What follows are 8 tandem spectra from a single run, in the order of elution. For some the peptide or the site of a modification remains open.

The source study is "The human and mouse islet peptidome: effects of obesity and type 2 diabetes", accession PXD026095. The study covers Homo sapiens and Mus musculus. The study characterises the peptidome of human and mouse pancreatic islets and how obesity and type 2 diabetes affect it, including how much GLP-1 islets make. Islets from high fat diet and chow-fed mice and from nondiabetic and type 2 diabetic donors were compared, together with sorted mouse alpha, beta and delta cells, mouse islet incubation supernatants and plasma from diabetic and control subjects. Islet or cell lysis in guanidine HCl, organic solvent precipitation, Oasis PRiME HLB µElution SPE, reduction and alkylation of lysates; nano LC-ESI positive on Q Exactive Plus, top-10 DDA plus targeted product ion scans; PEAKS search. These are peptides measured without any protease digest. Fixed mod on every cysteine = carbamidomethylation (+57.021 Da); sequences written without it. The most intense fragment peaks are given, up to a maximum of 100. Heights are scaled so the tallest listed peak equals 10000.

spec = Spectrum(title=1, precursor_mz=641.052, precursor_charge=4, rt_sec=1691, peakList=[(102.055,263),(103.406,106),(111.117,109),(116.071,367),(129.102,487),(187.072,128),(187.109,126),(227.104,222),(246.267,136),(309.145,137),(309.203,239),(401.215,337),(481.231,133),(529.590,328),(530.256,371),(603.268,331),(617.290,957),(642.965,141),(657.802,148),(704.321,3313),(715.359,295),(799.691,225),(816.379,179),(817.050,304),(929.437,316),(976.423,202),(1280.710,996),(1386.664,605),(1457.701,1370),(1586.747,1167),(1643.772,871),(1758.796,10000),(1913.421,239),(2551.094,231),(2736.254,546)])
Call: NTPRKEDRSASSGAEGDVSSEREP - 90%
Order not fixed by the main ion series: T2-G13, R22-E23
Fragment ions: 116.071 (y1); 401.215 (y3); 530.256 (y4); 617.290 (y5); 309.145 (y5++); 704.321 (y6); 816.379 (y23+++); 1386.664 (b13); 1457.701 (b14); 1586.747 (b15); 529.590 (b15+++); 1643.772 (b16); 1758.796 (b17); 929.437 (b18++); 227.104 (y2-H2O); 187.072 (internal EG); 187.109 (internal VS); 102.055 (immonium E)

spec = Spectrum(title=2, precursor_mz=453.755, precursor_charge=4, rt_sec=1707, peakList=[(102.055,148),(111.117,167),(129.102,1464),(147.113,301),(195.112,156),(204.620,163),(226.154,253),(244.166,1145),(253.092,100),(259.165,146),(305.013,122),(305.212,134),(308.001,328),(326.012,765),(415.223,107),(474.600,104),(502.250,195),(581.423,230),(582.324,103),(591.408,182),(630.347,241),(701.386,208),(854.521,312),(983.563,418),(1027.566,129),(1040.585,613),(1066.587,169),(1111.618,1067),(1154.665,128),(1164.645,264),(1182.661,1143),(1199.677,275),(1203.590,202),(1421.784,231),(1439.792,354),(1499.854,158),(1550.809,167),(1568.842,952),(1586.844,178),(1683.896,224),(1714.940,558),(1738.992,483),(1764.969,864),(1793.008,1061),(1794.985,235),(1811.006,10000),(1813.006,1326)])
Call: PKRKVSSAEGAAKEEPK - 99%
Order not fixed by the main ion series: R3-V5, S6-A8
Fragment ions: 147.113 (y1); 244.166 (y2); 502.250 (y4); 630.347 (y5); 701.386 (y6); 415.223 (y8++); 1203.590 (y12); 1586.844 (y15); 1714.940 (y16); 226.154 (b2); 305.212 (b5++); 854.521 (b8); 983.563 (b9); 1040.585 (b10); 1111.618 (b11); 1182.661 (b12); 1439.792 (b14); 1568.842 (b15); 129.102 (y1-H2O); 591.408 (b5-H2O); 1164.645 (b12-H2O); 1421.784 (b14-H2O); 1550.809 (b15-H2O); 1154.665 (a12); 102.055 (immonium E)

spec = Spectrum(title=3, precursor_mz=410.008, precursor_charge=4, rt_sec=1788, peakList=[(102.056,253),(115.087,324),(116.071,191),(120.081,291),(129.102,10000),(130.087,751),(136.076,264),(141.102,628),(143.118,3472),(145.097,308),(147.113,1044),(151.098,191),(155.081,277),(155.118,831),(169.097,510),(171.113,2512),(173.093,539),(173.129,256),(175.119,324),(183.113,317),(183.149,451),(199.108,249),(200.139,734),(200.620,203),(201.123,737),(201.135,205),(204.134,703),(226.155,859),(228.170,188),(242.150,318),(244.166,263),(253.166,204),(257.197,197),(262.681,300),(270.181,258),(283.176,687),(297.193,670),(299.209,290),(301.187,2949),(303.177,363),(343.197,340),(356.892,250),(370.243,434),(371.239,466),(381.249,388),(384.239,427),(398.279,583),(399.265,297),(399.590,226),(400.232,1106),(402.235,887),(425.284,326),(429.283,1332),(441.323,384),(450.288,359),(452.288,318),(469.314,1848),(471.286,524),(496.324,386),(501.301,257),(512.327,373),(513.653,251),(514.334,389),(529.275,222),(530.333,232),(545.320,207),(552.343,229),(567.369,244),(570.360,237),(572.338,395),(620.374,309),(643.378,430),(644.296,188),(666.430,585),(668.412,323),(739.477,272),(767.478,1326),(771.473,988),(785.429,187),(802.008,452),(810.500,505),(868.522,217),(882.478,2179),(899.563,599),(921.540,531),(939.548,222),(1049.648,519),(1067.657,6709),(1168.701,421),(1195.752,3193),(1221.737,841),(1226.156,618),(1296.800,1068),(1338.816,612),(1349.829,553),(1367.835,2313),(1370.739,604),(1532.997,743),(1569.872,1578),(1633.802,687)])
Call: KVAVATPAKKAAVTPGK - 99%
Order not fixed by the main ion series: K1-V2, P7-A8
Fragment ions: 147.113 (y1); 204.134 (y2); 301.187 (y3); 151.098 (y3++); 402.235 (y4); 501.301 (y5); 572.338 (y6); 643.378 (y7); 771.473 (y8); 899.563 (y9); 450.288 (y9++); 1067.657 (y11); 1168.701 (y12); 620.374 (y13++); 1338.816 (y14); 228.170 (b2); 299.209 (b3); 398.279 (b4); 469.314 (b5); 570.360 (b6); 129.102 (y1-H2O); 130.087 (y1-NH3); 283.176 (y3-H2O); 242.150 (y5-H2O++); 1049.648 (y11-H2O); 1221.737 (y13-H2O); 141.102 (b3-H2O++); 381.249 (b4-NH3); 452.288 (b5-NH3); 226.155 (b5-H2O++); 270.181 (internal VAV); 297.193 (internal PAK); 343.197 (internal AVAT); 370.243 (internal KAAV); 425.284 (internal PAKK); 496.324 (internal PAKKA)

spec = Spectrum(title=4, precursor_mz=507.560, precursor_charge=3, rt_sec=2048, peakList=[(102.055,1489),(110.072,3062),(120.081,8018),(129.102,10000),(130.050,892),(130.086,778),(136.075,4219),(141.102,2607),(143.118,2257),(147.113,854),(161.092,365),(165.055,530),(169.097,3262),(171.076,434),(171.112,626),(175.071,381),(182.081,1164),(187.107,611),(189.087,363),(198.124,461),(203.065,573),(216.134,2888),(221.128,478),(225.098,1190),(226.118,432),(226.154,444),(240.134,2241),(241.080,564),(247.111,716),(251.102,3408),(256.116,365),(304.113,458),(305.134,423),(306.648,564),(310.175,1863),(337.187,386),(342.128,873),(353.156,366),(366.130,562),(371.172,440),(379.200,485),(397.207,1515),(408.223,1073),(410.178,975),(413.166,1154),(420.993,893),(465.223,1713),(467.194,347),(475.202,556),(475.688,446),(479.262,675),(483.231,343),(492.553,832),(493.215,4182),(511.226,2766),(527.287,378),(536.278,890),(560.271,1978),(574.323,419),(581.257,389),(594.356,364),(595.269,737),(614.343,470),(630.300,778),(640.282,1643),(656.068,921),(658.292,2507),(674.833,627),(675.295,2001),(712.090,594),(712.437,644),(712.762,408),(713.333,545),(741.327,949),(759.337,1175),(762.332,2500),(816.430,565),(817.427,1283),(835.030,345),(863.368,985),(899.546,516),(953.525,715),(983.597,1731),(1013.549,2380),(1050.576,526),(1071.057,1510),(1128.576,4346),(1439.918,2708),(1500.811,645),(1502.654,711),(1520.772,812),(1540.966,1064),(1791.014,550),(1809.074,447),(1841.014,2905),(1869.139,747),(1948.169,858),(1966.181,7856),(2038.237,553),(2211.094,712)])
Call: HSQGTFTSDYSKY - 99%
Order not fixed by the main ion series: H1-S2
Fragment ions: 182.081 (y1); 310.175 (y2); 397.207 (y3); 560.271 (y4); 675.295 (y5); 762.332 (y6); 863.368 (y7); 225.098 (b2); 353.156 (b3); 410.178 (b4); 511.226 (b5); 256.116 (b5++); 658.292 (b6); 759.337 (b7); 379.200 (y3-H2O); 493.215 (b5-H2O); 247.111 (b5-H2O++); 640.282 (b6-H2O); 741.327 (b7-H2O); 371.172 (b7-H2O++); 483.231 (a5); 630.300 (a6); 304.113 (internal TSD); 366.130 (internal SDY); 110.072 (immonium H); 120.081 (immonium F); 136.075 (immonium Y)

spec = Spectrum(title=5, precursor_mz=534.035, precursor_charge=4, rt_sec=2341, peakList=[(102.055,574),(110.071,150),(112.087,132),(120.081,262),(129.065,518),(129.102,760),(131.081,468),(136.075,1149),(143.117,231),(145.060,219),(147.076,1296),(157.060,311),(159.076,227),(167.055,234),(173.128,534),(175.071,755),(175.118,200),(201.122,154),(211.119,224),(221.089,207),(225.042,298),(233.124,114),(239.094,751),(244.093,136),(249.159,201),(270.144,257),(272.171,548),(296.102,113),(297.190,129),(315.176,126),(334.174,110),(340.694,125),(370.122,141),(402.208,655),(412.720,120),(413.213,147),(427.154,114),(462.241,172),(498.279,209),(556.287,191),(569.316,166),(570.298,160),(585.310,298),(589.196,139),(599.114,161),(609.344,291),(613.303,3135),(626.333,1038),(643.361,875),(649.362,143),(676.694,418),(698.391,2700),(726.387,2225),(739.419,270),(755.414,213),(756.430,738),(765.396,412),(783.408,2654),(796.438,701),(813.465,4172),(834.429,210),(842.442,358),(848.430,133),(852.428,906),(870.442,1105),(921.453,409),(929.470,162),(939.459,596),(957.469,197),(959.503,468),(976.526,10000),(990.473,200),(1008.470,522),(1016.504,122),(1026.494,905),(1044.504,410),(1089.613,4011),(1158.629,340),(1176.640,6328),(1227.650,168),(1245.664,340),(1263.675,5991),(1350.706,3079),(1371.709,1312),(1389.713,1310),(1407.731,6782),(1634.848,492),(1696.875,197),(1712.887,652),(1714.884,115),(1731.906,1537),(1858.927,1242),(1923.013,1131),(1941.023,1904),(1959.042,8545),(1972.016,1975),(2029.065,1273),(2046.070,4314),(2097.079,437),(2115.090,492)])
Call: SSARPGGLGSSSLYGLGASRPR - 99%
Order not fixed by the main ion series: A3-R4, G15-L16, G17-R20
Fragment ions: 175.118 (y1); 272.171 (y2); 643.361 (y6); 813.465 (y8); 976.526 (y9); 1089.613 (y10); 1176.640 (y11); 1263.675 (y12); 1350.706 (y13); 1407.731 (y14); 1634.848 (y17); 1731.906 (y18); 2046.070 (y21); 175.071 (b2); 402.208 (b4); 556.287 (b6); 613.303 (b7); 726.387 (b8); 783.408 (b9); 870.442 (b10); 957.469 (b11); 1044.504 (b12); 498.279 (y4-NH3); 569.316 (y5-NH3); 626.333 (y6-NH3); 739.419 (y7-NH3); 796.438 (y8-NH3); 959.503 (y9-NH3); 1158.629 (y11-H2O); 1245.664 (y12-H2O); 1389.713 (y14-H2O); 1714.884 (y18-NH3); 2029.065 (y21-NH3); 157.060 (b2-H2O); 765.396 (b9-H2O); 852.428 (b10-H2O); 939.459 (b11-H2O); 1026.494 (b12-H2O); 147.076 (a2); 585.310 (a7); 698.391 (a8); 755.414 (a9); 842.442 (a10); 929.470 (a11); 1016.504 (a12); 129.065 (internal GA); 131.081 (internal SA-CO); 145.060 (internal GS); 159.076 (internal SA); 173.128 (internal SL-CO); 201.122 (internal SL); 315.176 (internal SAR); 334.174 (internal LYG); 112.087 (immonium R-NH3); 136.075 (immonium Y)

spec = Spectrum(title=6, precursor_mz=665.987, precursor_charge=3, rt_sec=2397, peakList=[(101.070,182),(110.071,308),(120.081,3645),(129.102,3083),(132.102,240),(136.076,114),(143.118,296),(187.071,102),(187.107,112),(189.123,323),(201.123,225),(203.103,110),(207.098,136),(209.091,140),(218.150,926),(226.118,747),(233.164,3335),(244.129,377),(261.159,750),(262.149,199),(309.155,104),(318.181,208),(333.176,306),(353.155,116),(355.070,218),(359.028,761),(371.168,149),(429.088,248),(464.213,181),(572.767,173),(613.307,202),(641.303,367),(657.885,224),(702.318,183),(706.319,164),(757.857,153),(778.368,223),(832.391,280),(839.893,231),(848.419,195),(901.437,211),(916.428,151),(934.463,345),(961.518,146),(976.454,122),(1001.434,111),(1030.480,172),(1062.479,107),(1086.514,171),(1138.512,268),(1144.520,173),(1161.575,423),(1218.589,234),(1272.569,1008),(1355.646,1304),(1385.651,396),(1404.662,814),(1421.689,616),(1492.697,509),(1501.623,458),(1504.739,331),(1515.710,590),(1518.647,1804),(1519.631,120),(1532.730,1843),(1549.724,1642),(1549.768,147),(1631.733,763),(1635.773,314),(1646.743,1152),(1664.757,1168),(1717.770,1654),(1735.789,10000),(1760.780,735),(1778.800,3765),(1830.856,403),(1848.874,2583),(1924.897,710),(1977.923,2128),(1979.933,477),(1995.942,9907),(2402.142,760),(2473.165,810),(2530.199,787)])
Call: FLGEGHHRVQENQMDKA - 99%
Order not fixed by the main ion series: V9-E11, K16-A17
Fragment ions: 218.150 (y2); 333.176 (y3); 464.213 (y4); 706.319 (y6); 1062.479 (y9); 1218.589 (y10); 1355.646 (y11); 1492.697 (y12); 1549.724 (y13); 839.893 (y14++); 1735.789 (y15); 1848.874 (y16); 261.159 (b2); 318.181 (b3); 641.303 (b6); 778.368 (b7); 934.463 (b8); 1404.662 (b12); 1532.730 (b13); 832.391 (b14++); 1778.800 (b15); 201.123 (y2-NH3); 1717.770 (y15-H2O); 1830.856 (y16-H2O); 916.428 (y16-NH3++); 1515.710 (b13-NH3); 757.857 (b13-H2O++); 1646.743 (b14-NH3); 1760.780 (b15-H2O); 233.164 (a2); 613.307 (a6); 1504.739 (a13); 1995.942 (prec); 187.071 (internal GE); 244.129 (internal DK); 101.070 (immonium Q); 110.071 (immonium H); 120.081 (immonium F)

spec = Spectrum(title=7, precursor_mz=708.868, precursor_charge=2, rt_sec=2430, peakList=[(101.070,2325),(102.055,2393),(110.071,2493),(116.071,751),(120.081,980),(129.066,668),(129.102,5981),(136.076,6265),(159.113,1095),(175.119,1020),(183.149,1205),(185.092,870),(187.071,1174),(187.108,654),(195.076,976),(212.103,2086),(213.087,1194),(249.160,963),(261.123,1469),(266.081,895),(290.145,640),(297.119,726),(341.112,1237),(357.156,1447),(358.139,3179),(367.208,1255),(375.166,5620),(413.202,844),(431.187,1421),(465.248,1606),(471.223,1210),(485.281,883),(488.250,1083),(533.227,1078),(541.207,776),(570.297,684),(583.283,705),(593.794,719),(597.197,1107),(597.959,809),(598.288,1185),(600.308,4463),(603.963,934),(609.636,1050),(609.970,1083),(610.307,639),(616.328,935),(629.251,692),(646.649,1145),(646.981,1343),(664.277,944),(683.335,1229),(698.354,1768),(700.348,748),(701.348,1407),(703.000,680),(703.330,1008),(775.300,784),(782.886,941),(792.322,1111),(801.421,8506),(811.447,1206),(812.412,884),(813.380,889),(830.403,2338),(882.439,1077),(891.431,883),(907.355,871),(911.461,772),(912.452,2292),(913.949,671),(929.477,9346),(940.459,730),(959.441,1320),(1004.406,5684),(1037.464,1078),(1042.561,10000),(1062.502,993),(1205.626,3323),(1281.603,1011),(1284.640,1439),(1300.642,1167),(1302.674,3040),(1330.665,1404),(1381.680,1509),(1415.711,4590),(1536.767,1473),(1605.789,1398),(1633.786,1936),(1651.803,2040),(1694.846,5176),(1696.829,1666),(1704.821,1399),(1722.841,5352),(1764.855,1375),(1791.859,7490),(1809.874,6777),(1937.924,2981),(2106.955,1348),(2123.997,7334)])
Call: NPYLQGQRLDNV - 90%
Order not fixed by the main ion series: G6-V12
Fragment ions: 801.421 (y7); 929.477 (y8); 465.248 (y8++); 1042.561 (y9); 1205.626 (y10); 1302.674 (y11); 212.103 (b2); 375.166 (b3); 488.250 (b4); 911.461 (y8-H2O); 912.452 (y8-NH3); 195.076 (b2-NH3); 357.156 (b3-H2O); 358.139 (b3-NH3); 471.223 (b4-NH3); 940.459 (b8-NH3); 700.348 (prec-NH3++); 101.070 (immonium Q); 136.076 (immonium Y)

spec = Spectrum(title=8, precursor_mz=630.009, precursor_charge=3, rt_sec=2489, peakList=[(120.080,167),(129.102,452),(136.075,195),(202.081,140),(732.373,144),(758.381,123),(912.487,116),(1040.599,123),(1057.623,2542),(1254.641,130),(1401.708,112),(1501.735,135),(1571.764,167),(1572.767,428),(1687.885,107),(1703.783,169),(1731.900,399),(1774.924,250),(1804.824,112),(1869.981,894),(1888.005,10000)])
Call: RPGGLGSSSLYGLGASRPR - 60% / anything else - 40%
Fragment ions: 1731.900 (y18); 912.487 (b10); 1888.005 (prec); 136.075 (immonium Y)